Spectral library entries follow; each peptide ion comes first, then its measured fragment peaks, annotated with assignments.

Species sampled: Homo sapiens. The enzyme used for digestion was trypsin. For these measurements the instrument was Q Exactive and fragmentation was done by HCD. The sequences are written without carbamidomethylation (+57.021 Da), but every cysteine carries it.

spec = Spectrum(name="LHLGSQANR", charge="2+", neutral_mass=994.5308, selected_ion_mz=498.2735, mz_values=[70.066, 72.081, 84.045, 84.081, 85.102, 86.097, 87.056, 94.476, 101.071, 102.055, 107.181, 110.071, 113.815, 127.018, 127.086, 129.102, 136.075, 143.118, 143.828, 153.065, 166.060, 171.112, 175.090, 175.119, 178.134, 181.060, 198.087, 199.071, 219.790, 223.154, 223.194, 227.065, 234.123, 240.132, 244.093, 251.149, 251.173, 338.181, 345.506, 355.123, 364.232, 365.240, 424.163, 441.729, 445.089, 451.266, 480.752, 512.198, 562.287, 575.289, 579.326, 632.307, 690.339, 717.323, 745.392, 860.191], intensity_values=[142, 426, 144, 145, 51, 216, 49, 37, 108, 97, 34, 211, 39, 39, 61, 249, 37, 74, 40, 70, 230, 75, 36, 227, 61, 49, 48, 44, 36, 204, 31, 99, 221, 67, 37, 884, 65, 168, 37, 84, 150, 37, 45, 377, 78, 133, 53, 56, 64, 53, 44, 516, 50, 116, 999, 73], ann=["", "", "Q-NH3 immonium", "", "", "L/I immonium", "N immonium", "", "Q immonium", "", "", "H immonium", "", "", "", "", "", "internal LG-CO", "", "", "", "internal LG", "", "y1", "", "", "", "", "", "a2", "", "", "", "", "", "b2", "", "", "", "", "b3", "", "", "y8^2", "", "", "", "", "", "y5", "", "y6", "", "", "y7", ""])
Confidence in the match: confident

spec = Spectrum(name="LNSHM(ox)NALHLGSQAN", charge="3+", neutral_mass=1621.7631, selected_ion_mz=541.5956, mz_values=[116.034, 120.081, 129.102, 133.060, 136.075, 141.101, 157.133, 175.118, 177.299, 185.127, 186.086, 187.071, 187.107, 200.139, 202.081, 204.098, 216.098, 225.097, 228.133, 251.149, 326.139, 353.386, 363.011, 424.223, 452.224, 464.563, 467.894, 503.744, 517.744, 523.258, 524.061, 525.049, 532.256, 553.267, 560.288, 574.286, 581.271, 588.778, 596.777, 599.253, 602.796, 605.300, 613.814, 614.313, 632.301, 632.812, 637.307, 645.296, 645.816, 646.313, 653.804, 654.824, 669.334, 678.340, 687.337, 692.374, 693.317, 696.343, 701.333, 705.853, 710.340, 713.859, 714.352, 720.336, 723.352, 723.855, 736.857, 737.345, 745.860, 784.335, 833.418, 897.420, 989.422, 1034.478], intensity_values=[31, 41, 99, 999, 41, 22, 33, 35, 24, 24, 25, 163, 24, 33, 29, 135, 30, 37, 80, 38, 22, 20, 26, 35, 40, 37, 31, 73, 203, 39, 36, 44, 33, 55, 27, 145, 27, 27, 46, 33, 98, 32, 36, 49, 80, 40, 150, 31, 36, 178, 40, 203, 86, 88, 71, 28, 46, 83, 309, 29, 313, 34, 41, 37, 47, 60, 33, 64, 219, 50, 37, 73, 33, 57], ann=["y1-NH3", "", "", "y1", "", "", "internal AL-CO", "", "", "internal AL", "y2-H2O", "y2-NH3", "", "a2", "internal NS", "y2", "internal SQ", "internal SH", "b2", "internal LH", "", "", "", "", "b4", "", "", "", "b9^2", "", "", "", "", "", "", "b10^2", "", "", "", "b5", "b11^2", "", "", "", "", "", "b12-H2O^2", "", "", "b12^2", "", "", "", "", "", "", "", "", "b13-H2O^2", "", "b13^2", "", "", "b7-CH4SO", "", "", "b14-H2O^2", "b14-NH3^2", "b14^2", "b7", "b8-CH4SO", "b8", "", "b9"])
Confidence in the match: confident